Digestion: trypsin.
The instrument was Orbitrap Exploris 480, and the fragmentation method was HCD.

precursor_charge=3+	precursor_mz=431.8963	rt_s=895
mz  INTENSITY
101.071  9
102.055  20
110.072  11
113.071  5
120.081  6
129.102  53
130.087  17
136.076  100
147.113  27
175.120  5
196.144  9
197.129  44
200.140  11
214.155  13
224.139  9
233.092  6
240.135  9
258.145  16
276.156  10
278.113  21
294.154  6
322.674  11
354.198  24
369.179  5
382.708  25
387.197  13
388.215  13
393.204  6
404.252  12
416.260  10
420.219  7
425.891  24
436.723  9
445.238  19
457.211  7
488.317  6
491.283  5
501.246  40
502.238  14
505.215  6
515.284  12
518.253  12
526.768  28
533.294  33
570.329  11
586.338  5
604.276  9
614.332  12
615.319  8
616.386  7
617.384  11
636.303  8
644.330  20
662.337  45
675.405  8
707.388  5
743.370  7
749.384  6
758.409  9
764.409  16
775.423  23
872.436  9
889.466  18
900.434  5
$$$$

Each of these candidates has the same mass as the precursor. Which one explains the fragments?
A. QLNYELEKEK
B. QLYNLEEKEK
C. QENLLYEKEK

B; QLYNLEEKEK.

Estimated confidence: 0.99
Peak annotations: 136.076 imm Y, 129.102 y(1)-H2O, 662.337 y(5), 501.246 b(4)-H2O, 533.294 y(4), 526.768 y(8)++, 147.113 y(1), 425.891 parent-H2O+++, 775.423 y(6), 278.113 internal YN, 102.055 imm E, 644.330 y(5)-H2O, 445.238 y(7)++, 889.466 y(7), 130.087 y(1)-NH3, 258.145 y(2)-H2O, 388.215 y(6)++, 214.155 a(2), 515.284 y(4)-H2O, 518.253 y(8)-NH3++, 404.252 y(3), 614.332 b(5)-H2O, 276.156 y(2), 101.071 a(1), 872.436 y(7)-NH3, 436.723 y(7)-NH3++, 224.139 b(2)-H2O, 615.319 b(5)-NH3, 743.370 b(6)-H2O